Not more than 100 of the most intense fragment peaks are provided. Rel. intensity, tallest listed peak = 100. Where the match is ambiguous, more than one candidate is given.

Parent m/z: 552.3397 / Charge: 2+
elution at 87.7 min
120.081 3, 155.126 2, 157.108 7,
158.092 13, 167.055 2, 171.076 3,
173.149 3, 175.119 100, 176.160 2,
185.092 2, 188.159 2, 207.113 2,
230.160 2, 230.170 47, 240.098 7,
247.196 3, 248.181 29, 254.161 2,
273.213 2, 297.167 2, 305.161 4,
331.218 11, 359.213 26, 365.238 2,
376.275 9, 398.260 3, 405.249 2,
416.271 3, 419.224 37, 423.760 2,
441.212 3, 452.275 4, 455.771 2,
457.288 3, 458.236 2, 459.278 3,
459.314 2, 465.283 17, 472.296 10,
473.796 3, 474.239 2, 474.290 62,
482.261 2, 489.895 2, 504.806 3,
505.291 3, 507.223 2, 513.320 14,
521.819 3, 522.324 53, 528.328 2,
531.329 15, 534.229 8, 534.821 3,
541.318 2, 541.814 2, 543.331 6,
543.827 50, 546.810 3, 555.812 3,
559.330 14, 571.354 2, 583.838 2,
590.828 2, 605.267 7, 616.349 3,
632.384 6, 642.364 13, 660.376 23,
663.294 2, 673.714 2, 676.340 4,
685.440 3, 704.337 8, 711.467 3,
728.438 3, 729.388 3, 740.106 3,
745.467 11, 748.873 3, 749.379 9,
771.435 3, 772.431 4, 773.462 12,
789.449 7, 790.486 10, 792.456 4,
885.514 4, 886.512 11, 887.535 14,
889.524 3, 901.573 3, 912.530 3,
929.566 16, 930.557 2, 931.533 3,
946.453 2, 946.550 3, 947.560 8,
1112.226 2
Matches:
1. [TMT6plex]-ELSTLRR [95%]
Modified residues: a TMT 6/10/11-plex tag on the N-terminus | Molecular formula: C44[13C]4H87N14[15N]O14 | Error: -1.2 ppm | Share of listed intensity explained: 47% | Cleavages seen: 6 of 6 | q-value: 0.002 | Protein: Spectrin alpha chain, non-erythrocytic 1 (SPTAN1, Q13813) | Residues: 31-37 | Observed mass: 1102.665 Da | Order not fixed by the main ion series: none
Peak annotations: 175.119 (y1), 331.218 (y2), 632.384 (y5), 745.467 (y6), 359.213 (b1), 472.296 (b2), 559.330 (b3), 660.376 (b4), 773.462 (b5), 929.566 (b6), 465.283 (b6++), 157.108 (y1-H2O), 158.092 (y1-NH3), 528.328 (y4-NH3), 728.438 (y6-NH3), 541.318 (b3-H2O), 642.364 (b4-H2O), 912.530 (b6-NH3), 531.329 (a3), 901.573 (a6), 543.331 (p-H2O++), 543.827 (p-NH3++), 230.170 (intact tag)

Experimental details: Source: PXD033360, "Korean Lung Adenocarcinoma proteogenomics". Taxon: Homo sapiens. Sample conditions: material: lung tissue; clinical group: never-smoker lung adenocarcinoma without EGFR or ALK alteration; extract: tryptic peptides, high-pH reversed-phase fraction, global proteome; fraction: 16. Protease for the digest: trypsin. Instrument: Q Exactive (fragmentation by HCD).